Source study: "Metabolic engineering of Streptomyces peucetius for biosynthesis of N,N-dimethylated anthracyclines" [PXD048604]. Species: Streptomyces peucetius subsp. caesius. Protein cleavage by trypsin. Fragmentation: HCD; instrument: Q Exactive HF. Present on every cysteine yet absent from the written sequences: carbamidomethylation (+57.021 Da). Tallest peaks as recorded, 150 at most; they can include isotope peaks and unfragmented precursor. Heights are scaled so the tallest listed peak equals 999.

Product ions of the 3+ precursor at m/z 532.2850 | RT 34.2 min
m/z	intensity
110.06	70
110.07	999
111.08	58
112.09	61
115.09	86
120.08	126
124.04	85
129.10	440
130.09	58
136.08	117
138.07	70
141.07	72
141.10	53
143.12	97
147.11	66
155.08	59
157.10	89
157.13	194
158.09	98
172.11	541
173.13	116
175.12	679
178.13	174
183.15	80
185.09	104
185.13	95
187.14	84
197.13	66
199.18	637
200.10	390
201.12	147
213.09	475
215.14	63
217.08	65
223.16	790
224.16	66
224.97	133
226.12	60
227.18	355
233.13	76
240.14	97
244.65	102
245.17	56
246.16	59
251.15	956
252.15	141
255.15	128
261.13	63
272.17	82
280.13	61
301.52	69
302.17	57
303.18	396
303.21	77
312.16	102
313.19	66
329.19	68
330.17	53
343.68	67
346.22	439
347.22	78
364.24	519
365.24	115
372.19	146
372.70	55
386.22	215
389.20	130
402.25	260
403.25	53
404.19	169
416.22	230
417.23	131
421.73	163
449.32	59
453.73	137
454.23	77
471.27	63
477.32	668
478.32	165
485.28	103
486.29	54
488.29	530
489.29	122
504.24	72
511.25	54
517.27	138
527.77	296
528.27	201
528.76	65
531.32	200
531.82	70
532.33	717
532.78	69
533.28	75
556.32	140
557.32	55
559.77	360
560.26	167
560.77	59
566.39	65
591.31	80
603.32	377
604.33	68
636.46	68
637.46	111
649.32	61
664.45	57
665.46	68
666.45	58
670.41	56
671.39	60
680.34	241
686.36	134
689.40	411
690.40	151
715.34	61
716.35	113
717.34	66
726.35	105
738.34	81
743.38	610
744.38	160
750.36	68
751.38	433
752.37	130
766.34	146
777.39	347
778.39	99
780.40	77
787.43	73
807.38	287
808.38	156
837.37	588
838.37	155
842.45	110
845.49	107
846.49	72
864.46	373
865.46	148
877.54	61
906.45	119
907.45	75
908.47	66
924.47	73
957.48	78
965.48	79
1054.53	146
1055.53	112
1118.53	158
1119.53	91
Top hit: HLIIPDVGM(ox)DGQKR
Est. probability: 99%
Modified residues: oxidation on M9; Formula: C68H115N21O21S; Calculated monoisotopic mass: 1593.8297 Da; Precursor error: +2.2 ppm; Explained intensity: 48%; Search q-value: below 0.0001; Protein: Adenylyltransferase/sulfurtransferase MoeZ (moeZ, A0ABY6IB72); Position in protein: 24-37; Species: Streptomyces peucetius
Assigned peaks: 110.07: immonium H, 111.08: immonium H isotope, 112.09: immonium R-NH3, 158.09: y_1-NH3, 175.12: y_1, 223.16: a_2, 224.16: a_2 isotope, 244.65: y_4 2+, 251.15: b_2, 252.15: b_2 isotope, 302.17: y_5 2+, 303.21: y_2, 312.16: int(PDV), 346.22: b_3-H2O, 347.22: b_3-H2O isotope, 364.24: b_3, 365.24: b_3 isotope, 372.19: y_7-CH4SO 2+, 372.70: y_7-CH4SO 2+ isotope, 404.19: y_7 2+, 421.73: y_8-CH4SO 2+, 449.32: a_4, 453.73: y_8 2+, 454.23: y_8 2+ isotope, 471.27: y_4-NH3, 477.32: b_4, 478.32: b_4 isotope, 488.29: y_4, 489.29: y_4 isotope, 527.77: y_10-CH4SO 2+, 528.27: y_10-CH4SO 2+ isotope, 559.77: y_10 2+, 560.26: y_10 2+ isotope, 560.77: y_10 2+ 2nd isotope, 603.32: y_5, 604.33: y_5 isotope, 671.39: b_6-H2O, 686.36: y_6-CH4SO, 689.40: b_6, 690.40: b_6 isotope, 743.38: y_7-CH4SO, 744.38: y_7-CH4SO isotope, 750.36: y_6, 807.38: y_7, 808.38: y_7 isotope, 842.45: y_8-CH4SO, 845.49: b_8, 846.49: b_8 isotope, 906.45: y_8, 907.45: y_8 isotope, 957.48: y_9-CH4SO, 1054.53: y_10-CH4SO, 1055.53: y_10-CH4SO isotope, 1118.53: y_10, 1119.53: y_10 isotope